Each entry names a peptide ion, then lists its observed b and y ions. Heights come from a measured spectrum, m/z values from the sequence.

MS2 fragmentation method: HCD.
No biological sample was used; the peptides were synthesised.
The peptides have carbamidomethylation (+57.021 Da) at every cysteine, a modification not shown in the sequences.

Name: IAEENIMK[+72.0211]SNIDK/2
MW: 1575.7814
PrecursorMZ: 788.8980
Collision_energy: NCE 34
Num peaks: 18
147.113 25 y1
185.128 44 b2
262.140 35 y2
314.171 20 b3
375.224 11 y3
443.214 6 b4
454.231 3 y7 2+
489.267 19 y4
557.257 16 b5
576.299 57 y5
670.341 7 b6
776.415 46 y6
907.455 100 y7
1020.539 31 y8
1134.582 29 y9
1263.625 26 y10
1392.667 14 y11
1463.705 15 y12

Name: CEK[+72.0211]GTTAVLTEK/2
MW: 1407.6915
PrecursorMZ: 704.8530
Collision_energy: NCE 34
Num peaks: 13
147.113 31 y1
276.155 18 y2
377.203 41 y3
490.287 44 y4
547.218 48 b4
560.316 5 y10 2+
589.356 19 y5
660.393 18 y6
761.440 23 y7
862.488 25 y8
919.509 100 y9
1119.626 59 y10
1248.668 4 y11

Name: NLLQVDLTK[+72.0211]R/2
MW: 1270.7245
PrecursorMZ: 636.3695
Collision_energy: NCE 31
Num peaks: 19
175.119 40 y1
228.134 96 b2
341.218 61 b3
352.701 2 y5 2+
375.235 9 y2
402.235 2 y6 2+
466.264 4 y7 2+
469.277 10 b4
476.283 19 y3
522.806 3 y8 2+
549.314 1 b9 2+
568.345 4 b5
589.367 33 y4
683.372 2 b6
704.394 72 y5
803.462 73 y6
897.504 1 b8
931.521 100 y7
1044.605 58 y8

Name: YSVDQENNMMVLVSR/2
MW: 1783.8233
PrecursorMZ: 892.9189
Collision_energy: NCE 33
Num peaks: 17
175.119 43 y1
251.103 53 b2
262.151 81 y2
361.219 52 y3
465.198 14 b4
474.303 100 y4
573.372 45 y5
704.412 48 y6
722.299 5 b6
835.453 38 y7
949.496 39 y8
1063.539 86 y9
1192.581 69 y10
1320.640 48 y11
1435.667 63 y12
1534.735 11 y13
1621.767 7 y14

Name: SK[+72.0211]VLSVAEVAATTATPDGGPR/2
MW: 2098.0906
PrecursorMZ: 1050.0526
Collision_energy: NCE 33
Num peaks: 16
175.119 100 y1
272.172 85 y2
288.155 41 b2
386.215 23 y4
387.224 42 b3
598.294 23 y6
699.342 26 y7
770.379 31 y8
800.402 26 y17 2+
1043.512 33 y11
1114.549 42 y12
1213.617 37 y13
1342.660 21 y14
1413.697 56 y15
1512.765 23 y16
1599.797 21 y17

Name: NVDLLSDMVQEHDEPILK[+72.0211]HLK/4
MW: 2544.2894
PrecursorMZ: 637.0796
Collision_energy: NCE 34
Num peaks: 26
147.113 8 y1
214.119 63 b2
260.197 14 y2
329.146 47 b3
355.732 4 y5 2+
397.256 46 y3
442.230 13 b4
460.800 7 y7 2+
597.372 29 y4
651.364 23 y10 2+
710.456 33 y5
715.886 10 y11 2+
779.915 13 y12 2+
823.540 6 y6
829.449 32 y13 2+
894.969 31 y14 2+
920.593 48 y7
952.483 39 y15 2+
987.482 17 b9
995.999 100 y16 2+
1049.635 16 y8
1052.541 36 y17 2+
1164.662 29 y9
1301.721 28 y10
1430.764 16 y11
1558.822 9 y12

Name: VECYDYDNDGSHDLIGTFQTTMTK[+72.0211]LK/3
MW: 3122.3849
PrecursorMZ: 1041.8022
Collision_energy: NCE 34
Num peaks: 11
147.113 74 y1
229.118 100 b2
260.197 39 y2
460.313 34 y3
561.361 49 y4
692.401 34 y5
793.449 41 y6
894.496 45 y7
1022.555 23 y8
1286.597 33 y22 2+
1327.693 90 y11

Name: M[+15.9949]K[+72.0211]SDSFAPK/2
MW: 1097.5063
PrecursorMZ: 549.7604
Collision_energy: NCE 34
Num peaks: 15
147.113 17 y1
244.166 100 y2
315.203 20 y3
348.159 15 b2
435.191 4 b3
462.271 4 y4
476.243 4 y8 2+
549.303 18 y5
550.218 4 b4
637.250 3 b5
664.330 14 y6
751.362 59 y7
784.318 2 b6
855.355 2 b7
951.478 9 y8

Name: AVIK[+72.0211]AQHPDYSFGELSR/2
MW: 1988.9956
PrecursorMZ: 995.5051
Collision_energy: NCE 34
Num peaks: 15
171.113 8 b2
175.119 14 y1
284.197 4 b3
375.235 8 y3
484.313 11 b4
555.350 10 b5
820.468 5 b7
853.910 7 y14 2+
958.463 25 y8
1073.490 8 y9
1170.543 100 y10
1307.601 23 y11
1435.660 9 y12
1506.697 18 y13
1706.813 5 y14

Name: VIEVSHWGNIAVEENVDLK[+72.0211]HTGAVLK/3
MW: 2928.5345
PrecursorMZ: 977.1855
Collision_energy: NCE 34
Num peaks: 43
147.113 54 y1
213.160 54 b2
244.166 30 y5 2+
260.197 48 y2
342.202 41 b3
359.265 18 y3
363.219 7 y7 2+
487.324 35 y5
511.756 19 b9 2+
519.819 15 y9 2+
528.303 6 b5
568.298 24 b10 2+
577.332 9 y10 2+
588.372 44 y6
603.817 21 b11 2+
626.867 6 y11 2+
665.362 32 b6
683.888 8 y12 2+
725.430 79 y7
812.931 7 y14 2+
851.441 34 b7
908.462 20 b8
925.547 46 y8
1022.505 100 b9
1038.631 41 y9
1040.058 8 y19 2+
1133.097 11 y20 2+
1135.589 62 b10
1153.658 85 y10
1201.627 15 y21 2+
1206.627 89 b11
1252.726 23 y11
1286.146 19 b23 2+
1305.695 41 b12
1335.680 15 b24 2+
1366.769 26 y12
1434.738 22 b13
1495.812 31 y13
1563.780 14 b14
1624.854 26 y14
1677.823 7 b15
1723.922 12 y15
1891.918 8 b17

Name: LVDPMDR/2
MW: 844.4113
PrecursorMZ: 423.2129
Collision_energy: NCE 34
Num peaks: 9
175.119 65 y1
213.160 11 b2
259.623 5 y4 2+
290.146 2 y2
328.187 2 b3
421.186 5 y3
518.239 100 y4
633.266 15 y5
732.334 3 y6